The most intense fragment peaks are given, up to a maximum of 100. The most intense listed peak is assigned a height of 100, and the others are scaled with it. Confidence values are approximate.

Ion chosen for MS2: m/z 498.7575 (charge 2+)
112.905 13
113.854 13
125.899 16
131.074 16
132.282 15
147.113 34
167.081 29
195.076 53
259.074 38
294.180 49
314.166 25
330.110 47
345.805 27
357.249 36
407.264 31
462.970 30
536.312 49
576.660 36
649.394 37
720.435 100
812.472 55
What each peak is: 147.11 (y_1), 294.18 (y_2), 407.26 (y_3), 536.31 (y_4), 649.39 (y_5), 720.44 (y_6), 259.07 (b_2-H2O), 330.11 (b_3-H2O)
Possible sequences:
1. EM[+15.9949]ALELFK | very high
Modifications: oxidation on M2 | Molecular formula: C45H73N9O14S | Calculated monoisotopic mass: 995.4998 Da | Precursor error: +0.7 ppm | Intensity explained: 51% | Neutral mass: 995.500 Da

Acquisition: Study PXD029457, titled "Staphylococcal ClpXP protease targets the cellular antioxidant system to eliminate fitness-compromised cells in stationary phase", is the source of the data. Species of origin: Staphylococcus aureus. Digest: trypsin. MS instrument: Orbitrap Fusion Lumos.